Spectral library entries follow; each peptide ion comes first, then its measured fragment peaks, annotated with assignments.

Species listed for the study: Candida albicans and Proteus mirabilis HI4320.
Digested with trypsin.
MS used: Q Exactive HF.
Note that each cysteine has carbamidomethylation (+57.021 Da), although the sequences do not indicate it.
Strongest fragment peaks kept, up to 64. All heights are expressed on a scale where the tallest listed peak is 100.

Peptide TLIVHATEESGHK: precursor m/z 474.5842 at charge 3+
120.081 Th / 46
129.103 Th / 36 y(1)-H2O
130.087 Th / 18 y(1)-NH3
133.061 Th / 3
142.123 Th / 9
143.118 Th / 9
147.113 Th / 34 y(1)
156.077 Th / 5
166.061 Th / 8
166.086 Th / 6
169.134 Th / 11
171.149 Th / 20
175.119 Th / 17
181.109 Th / 5
185.165 Th / 18
187.144 Th / 100 a(2)
199.144 Th / 6
199.181 Th / 12
209.104 Th / 17
209.139 Th / 6
213.088 Th / 5
213.160 Th / 12
215.139 Th / 17 b(2)
217.137 Th / 6
218.151 Th / 7
219.149 Th / 21
220.108 Th / 5
227.175 Th / 6
230.114 Th / 47
237.135 Th / 15
246.182 Th / 5
247.143 Th / 4
248.159 Th / 4
260.198 Th / 19
262.141 Th / 4
266.162 Th / 9 y(2)-H2O
284.172 Th / 11 y(2)
308.171 Th / 4 internal-VHA
317.219 Th / 5
341.192 Th / 4 y(3)
350.218 Th / 13 internal-IVH
359.158 Th / 4
416.214 Th / 5
428.227 Th / 8 y(4)
432.245 Th / 4
489.223 Th / 3 y(9)-H2O++
498.229 Th / 7 y(9)++
503.284 Th / 4
554.304 Th / 6
557.269 Th / 5 y(5)
604.330 Th / 7
613.258 Th / 4
637.342 Th / 8
684.296 Th / 4
687.369 Th / 13
701.344 Th / 7
712.288 Th / 5
720.363 Th / 8
751.365 Th / 8
769.354 Th / 3 y(7)-H2O
787.358 Th / 13 y(7)
840.386 Th / 5 y(8)-H2O
858.395 Th / 19 y(8)
995.449 Th / 5 y(9)
Match probability: 0.99

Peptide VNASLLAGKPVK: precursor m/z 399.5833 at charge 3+
120.081 Th / 78
127.087 Th / 13
129.102 Th / 89 y(1)-H2O
130.087 Th / 25 y(1)-NH3
136.062 Th / 100
136.074 Th / 18
141.102 Th / 22
143.118 Th / 79
147.113 Th / 52 y(1)
152.057 Th / 47
155.082 Th / 11
155.119 Th / 12
158.093 Th / 29
169.060 Th / 11
169.098 Th / 27
169.134 Th / 38
171.112 Th / 10
173.129 Th / 34
175.119 Th / 62
178.135 Th / 10
184.076 Th / 9
185.165 Th / 11
186.088 Th / 14
186.124 Th / 24 a(2)
191.118 Th / 11
193.238 Th / 9
197.129 Th / 23
199.182 Th / 19
201.124 Th / 10
232.141 Th / 18
240.134 Th / 9
246.182 Th / 14 y(2)
254.152 Th / 15
255.109 Th / 13
267.115 Th / 16
267.146 Th / 11 b(3)-H2O
293.161 Th / 12
343.173 Th / 17
343.235 Th / 46 y(3)
486.823 Th / 10
528.351 Th / 17 y(5)
599.384 Th / 27 y(6)
712.472 Th / 21 y(7)
Match probability: 0.98

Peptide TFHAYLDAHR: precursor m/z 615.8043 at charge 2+
120.081 Th / 22 Imm-F
129.103 Th / 32
130.087 Th / 13
136.076 Th / 11 Imm-Y
136.087 Th / 8
138.066 Th / 9
147.113 Th / 30
152.057 Th / 12
156.077 Th / 9
158.093 Th / 15 y(1)-NH3
166.061 Th / 9
169.133 Th / 7
175.119 Th / 97 y(1)
181.061 Th / 6
181.109 Th / 32 internal-HA-CO
187.145 Th / 24
197.129 Th / 7
199.180 Th / 12
200.139 Th / 7
204.134 Th / 9
209.104 Th / 73 internal-HA
215.139 Th / 8
221.128 Th / 50 a(2)
223.155 Th / 9
227.176 Th / 12
230.077 Th / 8
244.166 Th / 13
251.151 Th / 10
252.110 Th / 7
252.146 Th / 12
260.197 Th / 7
262.151 Th / 9
268.110 Th / 8
285.135 Th / 16 internal-FH
288.204 Th / 10
295.152 Th / 13 y(2)-NH3
301.115 Th / 7
301.188 Th / 6
312.179 Th / 9 y(2)
317.220 Th / 7
323.183 Th / 6
324.147 Th / 22
354.156 Th / 16
356.224 Th / 6
366.189 Th / 13 y(3)-NH3
368.173 Th / 16 b(3)-H2O
372.163 Th / 8
375.239 Th / 8
383.215 Th / 100 y(3)
386.182 Th / 62 b(3)
457.219 Th / 13 b(4)
481.218 Th / 8 y(4)-NH3
498.241 Th / 17 y(4)
512.298 Th / 15
552.297 Th / 27
600.279 Th / 7
611.323 Th / 28 y(5)
643.334 Th / 11
671.308 Th / 9
754.415 Th / 7
774.391 Th / 84 y(6)
828.399 Th / 10 y(7)-NH3
845.429 Th / 90 y(7)
982.480 Th / 19 y(8)
Match probability: 0.99

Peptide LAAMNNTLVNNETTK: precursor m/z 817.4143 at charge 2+
127.087 Th / 13
129.102 Th / 14 y(1)-H2O
130.086 Th / 14 y(1)-NH3
136.076 Th / 11
141.102 Th / 16
142.123 Th / 18
147.113 Th / 13 y(1)
157.097 Th / 9
157.133 Th / 33 a(2)
158.092 Th / 9
169.097 Th / 14
175.089 Th / 12
175.120 Th / 22
181.111 Th / 12
185.091 Th / 7
185.128 Th / 77 b(2)
187.144 Th / 25
203.084 Th / 8
209.104 Th / 24
215.113 Th / 9
215.138 Th / 16
229.093 Th / 16
232.140 Th / 16
246.091 Th / 11
248.160 Th / 11 y(2)
253.093 Th / 55
256.165 Th / 56 b(3)
261.155 Th / 9
294.181 Th / 9
306.155 Th / 21
311.137 Th / 7
311.206 Th / 8
324.129 Th / 13
331.208 Th / 35
349.208 Th / 18 y(3)
352.123 Th / 9
401.166 Th / 11
421.182 Th / 24
460.247 Th / 18
592.297 Th / 15 y(5)
623.314 Th / 87
626.272 Th / 38
661.786 Th / 8
689.306 Th / 10 y(6)-NH3
706.335 Th / 47 y(6)
710.314 Th / 12
710.815 Th / 14
738.347 Th / 24
753.449 Th / 11
774.410 Th / 11
805.404 Th / 39 y(7)
852.384 Th / 28
918.485 Th / 21 y(8)
937.481 Th / 13
999.451 Th / 90
1019.529 Th / 14 y(9)
1097.445 Th / 8
1114.479 Th / 100
1133.568 Th / 8 y(10)
1247.627 Th / 20 y(11)
1251.539 Th / 28
1322.580 Th / 17
1419.638 Th / 21
1420.619 Th / 13
Match probability: 0.99